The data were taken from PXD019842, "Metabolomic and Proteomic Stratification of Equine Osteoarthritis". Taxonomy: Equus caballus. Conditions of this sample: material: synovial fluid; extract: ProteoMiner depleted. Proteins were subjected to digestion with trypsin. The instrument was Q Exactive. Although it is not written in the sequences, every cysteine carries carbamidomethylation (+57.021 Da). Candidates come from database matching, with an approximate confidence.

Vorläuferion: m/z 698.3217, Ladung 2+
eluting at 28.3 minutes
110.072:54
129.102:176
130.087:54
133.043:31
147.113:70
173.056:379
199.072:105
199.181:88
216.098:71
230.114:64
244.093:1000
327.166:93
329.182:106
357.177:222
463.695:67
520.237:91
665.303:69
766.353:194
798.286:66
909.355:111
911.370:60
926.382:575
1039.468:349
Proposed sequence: DGALICTSCRDK 0.99
Modifications: only the fixed ones
Molecular formula: C54H94N18O21S2
Theoretical neutral mass: 1394.6282 Da
Protein match: Coronin (CORO1A, A0A9L0R8Q7)
Residues: 187-198
Precursor neutral mass: 1394.629 Da
Peak labels:
129.102 y1-H2O
130.087 y1-NH3
133.043 C(cam) immonium
147.113 y1
173.056 b2
216.098 a3
244.093 b3
329.182 a4
357.177 b4
463.695 y7^2
520.237 y8^2
665.303 y5
766.353 y6
909.355 y7-NH3
926.382 y7
1039.468 y8